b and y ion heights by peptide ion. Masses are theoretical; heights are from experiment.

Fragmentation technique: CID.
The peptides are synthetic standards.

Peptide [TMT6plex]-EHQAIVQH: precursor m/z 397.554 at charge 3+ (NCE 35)
156.077/206 = y1
248.639/235 = b2^2
284.135/59 = y2
312.669/793 = b3^2
348.187/999 = b4^2
359.213/147 = b1
383.204/323 = y3
404.729/235 = b5^2
454.264/264 = b6^2
496.288/793 = y4
518.293/353 = b7^2
567.325/294 = y5
695.383/29 = y6

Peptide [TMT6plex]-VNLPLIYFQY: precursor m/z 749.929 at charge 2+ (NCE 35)
310.140/100 = y2
443.282/10 = b2
457.208/130 = y3
556.366/150 = b3
620.271/420 = y4
733.356/90 = y5
766.502/170 = b5
879.586/999 = b6
943.492/100 = y7
1042.650/559 = b7
1170.619/10 = y9
1189.718/280 = b8

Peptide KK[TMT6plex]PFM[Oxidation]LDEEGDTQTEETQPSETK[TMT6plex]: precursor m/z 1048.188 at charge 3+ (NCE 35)
376.276/50 = y1
477.323/70 = y2
606.366/30 = y3
689.849/10 = y10^2
693.398/20 = y4
753.878/20 = y11^2
790.451/999 = y5
804.402/20 = y12^2
818.908/280 = b12^2
861.915/20 = y13^2
877.517/10 = b5
882.937/140 = b13^2
890.426/90 = y14^2
918.509/110 = y6
933.461/110 = b14^2
954.947/130 = y15^2
990.601/120 = b6
997.983/320 = b15^2
1019.557/180 = y7
1062.504/120 = b16^2
1105.628/20 = b7
1113.028/120 = b17^2
1133.524/20 = y18^2
1148.600/130 = y8
1177.057/689 = b18^2
1207.042/40 = y19^2
1225.583/20 = b19^2
1277.642/60 = y9
1280.576/10 = y20^2
1333.621/50 = b21^2
1378.690/60 = y10
1384.145/50 = b22^2
1506.749/50 = y11
1507.731/30 = y22^2
1636.809/30 = b12
1779.845/10 = y14

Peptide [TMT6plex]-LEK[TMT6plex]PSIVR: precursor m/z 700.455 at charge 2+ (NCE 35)
274.187/30 = y2
286.182/10 = y5^2
343.254/260 = b1
387.271/50 = y3
463.807/10 = b4^2
464.811/999 = y6^2
472.297/599 = b2
474.303/80 = y4
507.323/200 = b5^2
529.332/130 = y7^2
563.865/400 = b6^2
571.356/629 = y5
613.400/929 = b7^2
829.555/470 = b3
926.608/10 = b4
928.614/639 = y6
1013.640/50 = b5
1057.657/360 = y7
1126.724/190 = b6
1225.792/629 = b7

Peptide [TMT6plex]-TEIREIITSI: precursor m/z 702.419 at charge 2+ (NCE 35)
219.134/70 = y2
320.182/60 = y3
331.218/130 = b1
416.250/250 = y7^2
429.748/350 = b5^2
433.266/30 = y4
460.260/779 = b2
472.792/150 = y8^2
486.290/380 = b6^2
537.314/20 = y9^2
542.832/659 = b7^2
573.345/140 = b3
593.356/959 = b8^2
636.872/899 = b9^2
675.392/20 = y6
729.446/60 = b4
831.493/160 = y7
858.488/60 = b5
944.578/999 = y8
971.572/180 = b6
1073.620/190 = y9
1084.656/370 = b7
1185.704/120 = b8
1272.736/40 = b9

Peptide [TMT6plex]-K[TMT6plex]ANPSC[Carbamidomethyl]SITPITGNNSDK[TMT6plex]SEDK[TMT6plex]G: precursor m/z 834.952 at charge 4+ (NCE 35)
329.736/10 = b2^2
386.758/70 = b3^2
433.297/140 = y2
435.284/30 = b4^2
478.800/80 = b5^2
479.924/10 = y9^3
517.939/10 = y10^3
536.946/30 = y11^3
548.324/40 = y3
558.815/100 = b6^2
561.332/240 = y6^2
570.628/20 = y12^3
587.428/80 = b1
602.331/330 = b7^2
608.323/10 = y13^3
618.845/60 = y7^2
640.674/70 = y14^3
658.465/270 = b2
662.361/70 = y8^2
674.357/60 = y15^3
677.367/80 = y4
709.397/390 = b9^2
712.051/60 = y16^3
719.383/60 = y9^2
741.062/60 = y17^3
757.924/60 = b10^2
764.399/60 = y5
772.508/150 = b3
776.404/80 = y10^2
794.405/90 = y18^3
804.915/210 = y11^2
814.466/110 = b11^2
823.416/30 = y19^3
855.439/180 = y12^2
858.470/20 = b18^3
864.990/30 = b12^2
887.481/10 = b19^3
893.500/30 = b13^2
911.981/50 = y13^2
917.460/20 = y22^3
930.495/20 = b20^3
950.522/20 = b14^2
956.593/40 = b5
960.507/999 = y14^2
968.837/110 = b21^3
1007.543/20 = b15^2
1011.031/440 = y15^2
1051.059/30 = b16^2
1067.573/90 = y16^2
1108.573/90 = b17^2
1111.089/90 = y17^2
1116.624/20 = b6
1121.657/40 = y6
1191.105/60 = y18^2
1203.656/20 = b7
1234.621/10 = y19^2
1283.147/40 = y20^2
1316.740/30 = b8
1323.716/10 = y8
1340.168/60 = y21^2
1375.687/10 = y22^2
1417.787/60 = b9
1514.840/30 = b10

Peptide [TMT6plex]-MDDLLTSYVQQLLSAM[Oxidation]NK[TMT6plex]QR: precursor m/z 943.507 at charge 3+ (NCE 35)
476.238/400 = b2
591.265/999 = b3
704.349/400 = b4
817.433/400 = b5
912.504/200 = y13^2
1006.543/200 = y15^2
1079.583/400 = y7
1119.628/799 = y17^2
1168.576/200 = b8
1177.141/400 = y18^2
1267.644/400 = b9
1305.751/599 = y9
1327.700/200 = b19^2

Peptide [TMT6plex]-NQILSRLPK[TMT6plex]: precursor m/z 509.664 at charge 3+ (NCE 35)
344.213/67 = b1
371.760/33 = y4^2
376.276/250 = y1
415.276/33 = y5^2
471.290/666 = b6^2
472.272/300 = b2
473.328/999 = y2
527.832/150 = b7^2
576.359/50 = b8^2
585.356/500 = b3
586.413/333 = y3
592.390/117 = y8^2
698.440/216 = b4
785.472/67 = b5